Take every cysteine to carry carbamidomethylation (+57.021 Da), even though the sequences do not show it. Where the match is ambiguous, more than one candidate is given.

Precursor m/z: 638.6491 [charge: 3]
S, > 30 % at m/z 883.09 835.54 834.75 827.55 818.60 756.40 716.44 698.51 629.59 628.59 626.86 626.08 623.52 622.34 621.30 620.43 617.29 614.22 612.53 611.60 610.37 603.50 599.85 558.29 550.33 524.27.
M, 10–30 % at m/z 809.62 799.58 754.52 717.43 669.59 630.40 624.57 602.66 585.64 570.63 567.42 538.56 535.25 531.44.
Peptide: MEGKVEYFDVGTPLSNK
Assignment confidence: 90%
Mods: none
Chemical formula: C85H132N20O28S
Precursor error: +0.7 ppm
Share of listed intensity explained: 27%
Order taken from the database: M1-E6, Y7-D9, P13-K17
Assigned peaks: 558.29: y5, 716.44: y7, 621.30: y11(2+), 550.33: b9(2+), 599.85: b10(2+), 628.59: b11(2+), 827.55: y15(2+) or b15(2+), 717.43: y7 isotope

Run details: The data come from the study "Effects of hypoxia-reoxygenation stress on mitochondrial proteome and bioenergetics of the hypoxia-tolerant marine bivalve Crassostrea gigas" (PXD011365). Sample source (organism): Magallana gigas. Experimental condition: material: gill mitochondria; extract: phosphoprotein-enriched mitochondrial proteins. Protease for the digest: trypsin. Fragment tolerance: 0.5 m/z.